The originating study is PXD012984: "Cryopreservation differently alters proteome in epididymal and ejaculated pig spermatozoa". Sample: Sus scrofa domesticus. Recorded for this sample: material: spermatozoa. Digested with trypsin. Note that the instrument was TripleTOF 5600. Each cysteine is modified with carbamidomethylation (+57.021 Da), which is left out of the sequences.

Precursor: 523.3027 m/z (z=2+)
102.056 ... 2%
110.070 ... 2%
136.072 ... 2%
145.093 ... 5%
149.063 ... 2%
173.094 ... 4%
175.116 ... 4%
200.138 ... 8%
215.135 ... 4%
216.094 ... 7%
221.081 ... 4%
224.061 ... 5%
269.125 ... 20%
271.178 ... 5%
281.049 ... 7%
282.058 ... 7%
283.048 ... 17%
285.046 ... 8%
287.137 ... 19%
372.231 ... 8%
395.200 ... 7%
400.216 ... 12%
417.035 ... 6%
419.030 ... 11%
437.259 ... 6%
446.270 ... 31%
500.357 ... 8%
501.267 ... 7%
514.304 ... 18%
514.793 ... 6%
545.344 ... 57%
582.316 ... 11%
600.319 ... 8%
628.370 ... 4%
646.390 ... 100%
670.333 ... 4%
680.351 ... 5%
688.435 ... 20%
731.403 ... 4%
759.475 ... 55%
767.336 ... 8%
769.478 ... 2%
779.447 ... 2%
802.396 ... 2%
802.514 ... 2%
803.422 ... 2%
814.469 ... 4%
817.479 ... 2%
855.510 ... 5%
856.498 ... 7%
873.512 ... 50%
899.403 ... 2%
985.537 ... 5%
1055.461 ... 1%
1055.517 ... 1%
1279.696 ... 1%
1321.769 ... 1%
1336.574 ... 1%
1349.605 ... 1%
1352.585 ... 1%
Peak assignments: b2 (173.09); y1 (175.12); b3-H2O (269.13); y2-NH3 (271.18); b3 (287.14); b4 (400.22); y8 2+ (437.26); y4 (446.27); b5 (501.27); precursor-H2O 2+ (514.30); precursor-NH3 2+ (514.79); y5 (545.34); b6-H2O (582.32); y6-H2O (628.37); y6 (646.39); b7-NH3 (670.33); y7 (759.48); y8-H2O (855.51); y8-NH3 (856.50); y8 (873.51)
Interpretation: ATNLTVSALR [confident]
Molecular formula: C44H80N14O15
Precursor error: -1.8 ppm
Explained intensity: 68%
Backbone bonds with an ion: 6 of 9
Observed mass: 1044.591 Da
Residues whose order the peaks leave open: A1-T2, S7-L9